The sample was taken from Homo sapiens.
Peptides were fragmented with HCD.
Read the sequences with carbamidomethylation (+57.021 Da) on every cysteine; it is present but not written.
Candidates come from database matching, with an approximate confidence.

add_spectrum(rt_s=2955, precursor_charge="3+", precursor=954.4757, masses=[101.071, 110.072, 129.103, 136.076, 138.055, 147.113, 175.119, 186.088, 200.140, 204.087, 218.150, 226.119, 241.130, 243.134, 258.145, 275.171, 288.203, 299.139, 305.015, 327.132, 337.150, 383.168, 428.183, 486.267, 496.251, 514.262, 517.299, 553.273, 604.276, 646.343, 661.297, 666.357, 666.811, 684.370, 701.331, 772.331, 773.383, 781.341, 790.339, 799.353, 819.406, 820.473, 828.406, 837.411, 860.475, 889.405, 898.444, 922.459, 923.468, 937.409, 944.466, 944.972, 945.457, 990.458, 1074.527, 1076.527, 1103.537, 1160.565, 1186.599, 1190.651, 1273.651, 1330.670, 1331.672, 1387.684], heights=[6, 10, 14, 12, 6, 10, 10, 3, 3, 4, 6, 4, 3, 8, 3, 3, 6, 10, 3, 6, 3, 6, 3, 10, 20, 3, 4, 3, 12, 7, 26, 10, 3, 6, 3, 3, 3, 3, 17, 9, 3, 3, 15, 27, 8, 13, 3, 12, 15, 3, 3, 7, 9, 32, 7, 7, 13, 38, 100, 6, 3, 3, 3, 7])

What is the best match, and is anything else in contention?
GKPAEFTIDTKGAGTGGLGLTVEGPCEAK, probability 90%

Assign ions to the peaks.
1160.565 y11, 990.458 y9, 837.411 y18(2+), 661.297 y6, 790.339 y7, 828.406 y18-H2O(2+), 129.103 y1-H2O, 1103.537 y10, 889.405 y8, 604.276 y5, 147.113 y1, 1387.684 y14, 218.150 y2, 773.383 y16(2+), 200.140 y2-H2O, 1331.672 y13 isotope, 1273.651 y12, 772.331 y7-H2O, 186.088 int(GAG), 1330.670 y13

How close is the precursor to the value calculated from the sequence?
Error in ppm: -7.8 (calculated m/z 954.4832).

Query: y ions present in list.
y1, y2, y5, y6, y7, y8, y9, y10, y11, y12, y13, y14, y16 and y18.

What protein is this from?
Filamin-B (FLNB, O75369), residues 1056 to 1084.

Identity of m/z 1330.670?
You are looking at y13 at m/z 1330.670, which corresponds to the last 13 residues (GLGLTVEGPCEAK), charge 1+.